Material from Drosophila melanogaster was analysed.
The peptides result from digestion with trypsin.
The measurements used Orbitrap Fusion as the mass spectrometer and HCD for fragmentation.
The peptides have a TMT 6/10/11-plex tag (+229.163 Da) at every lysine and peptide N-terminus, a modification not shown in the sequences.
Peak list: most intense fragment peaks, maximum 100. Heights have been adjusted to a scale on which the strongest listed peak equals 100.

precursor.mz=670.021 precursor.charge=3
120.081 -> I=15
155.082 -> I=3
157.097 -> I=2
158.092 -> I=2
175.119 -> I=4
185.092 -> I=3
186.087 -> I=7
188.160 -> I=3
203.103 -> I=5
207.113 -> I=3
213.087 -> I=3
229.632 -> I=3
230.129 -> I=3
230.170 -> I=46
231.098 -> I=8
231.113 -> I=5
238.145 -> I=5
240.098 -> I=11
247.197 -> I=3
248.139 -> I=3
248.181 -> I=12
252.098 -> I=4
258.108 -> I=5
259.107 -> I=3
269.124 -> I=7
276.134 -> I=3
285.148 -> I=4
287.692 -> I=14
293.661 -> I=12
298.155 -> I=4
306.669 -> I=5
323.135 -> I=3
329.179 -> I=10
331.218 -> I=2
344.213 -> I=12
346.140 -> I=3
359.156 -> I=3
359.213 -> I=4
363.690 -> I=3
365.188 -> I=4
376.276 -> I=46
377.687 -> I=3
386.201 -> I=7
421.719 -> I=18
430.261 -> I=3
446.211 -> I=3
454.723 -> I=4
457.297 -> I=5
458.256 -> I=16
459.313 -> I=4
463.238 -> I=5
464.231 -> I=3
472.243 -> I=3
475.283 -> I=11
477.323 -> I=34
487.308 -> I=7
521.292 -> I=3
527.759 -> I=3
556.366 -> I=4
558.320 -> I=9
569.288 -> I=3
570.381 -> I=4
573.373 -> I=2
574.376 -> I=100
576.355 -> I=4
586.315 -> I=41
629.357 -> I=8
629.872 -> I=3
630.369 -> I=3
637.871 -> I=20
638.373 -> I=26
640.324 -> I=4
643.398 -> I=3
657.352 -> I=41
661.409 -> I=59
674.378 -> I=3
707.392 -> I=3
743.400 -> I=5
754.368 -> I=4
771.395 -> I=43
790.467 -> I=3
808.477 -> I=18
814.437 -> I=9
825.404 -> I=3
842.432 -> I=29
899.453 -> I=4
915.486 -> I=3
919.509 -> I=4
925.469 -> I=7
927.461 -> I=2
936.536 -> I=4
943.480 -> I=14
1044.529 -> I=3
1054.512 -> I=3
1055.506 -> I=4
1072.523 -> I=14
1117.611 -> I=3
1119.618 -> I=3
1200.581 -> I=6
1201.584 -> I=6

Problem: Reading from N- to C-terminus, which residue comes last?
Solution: K = lysine.

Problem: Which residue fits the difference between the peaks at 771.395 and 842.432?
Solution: Here the gap is 71.037, a match for alanine (A) with its residue mass of 71.037.

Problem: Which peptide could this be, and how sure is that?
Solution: NNQANATEQFSPTK - 0.99

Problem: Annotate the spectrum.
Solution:
376.276,y1 +K
477.323,y2 +T
574.376,y3 +P
287.692,y3++
661.409,y4 +S
808.477,y5 +F
936.536,y6 +Q
344.213,b1 +N
458.256,b2 +N
586.315,b3 +Q
657.352,b4 +A
771.395,b5 +N
842.432,b6 +A
943.480,b7 +T
1072.523,b8 +E
1200.581,b9 +Q
459.313,y2-H2O
556.366,y3-H2O
643.398,y4-H2O
790.467,y5-H2O
919.509,y6-NH3
569.288,b3-NH3
640.324,b4-NH3
754.368,b5-NH3
825.404,b6-NH3
925.469,b7-H2O
1054.512,b8-H2O
430.261,a2
558.320,a3
629.357,a4
743.400,a5
814.437,a6
915.486,a7
1044.529,a8
157.097,internal-SP-CO
158.092,internal-AN-CO
185.092,internal-SP
186.087,internal-AN
203.103,internal-TE-CO
213.087,internal-TE-H2O
231.098,internal-TE
240.098,internal-EQ-H2O
248.139,internal-QF-CO
258.108,internal-EQ
276.134,internal-QF
359.156,internal-TEQ
120.081,imm F
230.170,tag ion
1201.584,b9 isotope

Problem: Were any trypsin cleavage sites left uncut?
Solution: No, none.